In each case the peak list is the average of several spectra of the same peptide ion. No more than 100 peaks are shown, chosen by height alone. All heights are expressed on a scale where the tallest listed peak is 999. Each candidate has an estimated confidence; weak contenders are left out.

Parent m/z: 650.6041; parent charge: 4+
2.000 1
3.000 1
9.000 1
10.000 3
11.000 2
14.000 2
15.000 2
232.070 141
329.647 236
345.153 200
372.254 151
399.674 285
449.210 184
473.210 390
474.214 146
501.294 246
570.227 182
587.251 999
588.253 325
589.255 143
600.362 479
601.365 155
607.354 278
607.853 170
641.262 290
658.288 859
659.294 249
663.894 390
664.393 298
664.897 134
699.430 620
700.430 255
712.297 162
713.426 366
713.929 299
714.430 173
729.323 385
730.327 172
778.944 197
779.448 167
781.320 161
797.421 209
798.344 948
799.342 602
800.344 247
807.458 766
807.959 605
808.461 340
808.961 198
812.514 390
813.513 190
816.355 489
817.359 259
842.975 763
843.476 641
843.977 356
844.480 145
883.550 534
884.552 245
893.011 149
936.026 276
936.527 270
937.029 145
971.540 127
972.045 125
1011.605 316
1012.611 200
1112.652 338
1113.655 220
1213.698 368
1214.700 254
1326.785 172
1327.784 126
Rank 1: C[Carbamidomethyl]ALQNAASVAGMVLTTQAIVVEKPK [99%]
Matched intensity: 94%
Fragment matches:
587.25: b5
798.34: b8-H2O
658.29: b6
807.46: y15++
842.98: y16++
843.48: y16++ iso1
699.43: y6
807.96: y15++ iso1
799.34: b8-H2O iso1
883.55: y8
816.36: b8
600.36: y5
663.89: y12++
473.21: b4
812.51: y7
729.32: b7
1213.70: y11
713.43: y13++
843.98: y16++ iso2
808.46: y15++ iso2
1112.65: y10
588.25: b5 iso1
1011.61: y9
713.93: y13++ iso1
664.39: y12++ iso1
641.26: b6-NH3
607.35: y11++
936.03: y18++
936.53: y18++ iso1
817.36: b8 iso1
700.43: y6 iso1
1214.70: y11 iso1
659.29: b6 iso1
800.34: b8-H2O iso2
501.29: y4
884.55: y8 iso1
1113.66: y10 iso1
1012.61: y9 iso1
345.15: b3
808.96: y15++ iso3
778.94: y14++
813.51: y7 iso1
570.23: b5-NH3
714.43: y13++ iso2
730.33: b7 iso1
1326.79: y12
607.85: y11++ iso1
779.45: y14++ iso1
712.30: b7-NH3
601.37: y5 iso1
372.25: y3
474.21: b4 iso1
937.03: y18++ iso2
844.48: y16++ iso3
589.26: b5 iso2
232.07: b2
664.90: y12++ iso2
971.54: y19++
1327.78: y12 iso1
972.05: y19++ iso1

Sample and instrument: Sample organism: Zea mays. Fragmented by CID.